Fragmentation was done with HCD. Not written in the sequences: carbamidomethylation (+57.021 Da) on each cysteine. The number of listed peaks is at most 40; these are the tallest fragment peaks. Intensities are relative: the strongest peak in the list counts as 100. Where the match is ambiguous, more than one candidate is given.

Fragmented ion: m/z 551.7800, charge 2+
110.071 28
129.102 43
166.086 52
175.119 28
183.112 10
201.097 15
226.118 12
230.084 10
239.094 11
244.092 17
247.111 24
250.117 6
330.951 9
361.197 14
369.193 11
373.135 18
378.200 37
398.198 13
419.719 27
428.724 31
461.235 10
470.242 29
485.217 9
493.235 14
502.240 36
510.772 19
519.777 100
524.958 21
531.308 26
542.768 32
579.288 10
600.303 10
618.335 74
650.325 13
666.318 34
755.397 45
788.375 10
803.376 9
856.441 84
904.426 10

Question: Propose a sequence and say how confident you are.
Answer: VM(+15.99)THSGLWR (prob. 0.90)

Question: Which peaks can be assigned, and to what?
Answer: 175.12 -> y1, 361.20 -> y2, 531.31 -> y4, 618.34 -> y5, 755.40 -> y6, 378.20 -> y6++, 856.44 -> y7, 428.72 -> y7++, 502.24 -> y8++, 247.11 -> b2, 485.22 -> b4, 369.19 -> y6-H2O++, 419.72 -> y7-H2O++, 470.24 -> y8-CH4SO++, 493.24 -> y8-H2O++, 183.11 -> b2-CH4SO, 519.78 -> precursor-CH4SO++, 542.77 -> precursor-H2O++, 110.07 -> imm(H)

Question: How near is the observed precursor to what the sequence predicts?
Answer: The error is +5.9 ppm, given a calculated m/z of 551.7768.

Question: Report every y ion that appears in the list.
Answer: y1, y2, y4, y5, y6, y7 and y8.

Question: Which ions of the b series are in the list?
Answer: b2 and b4.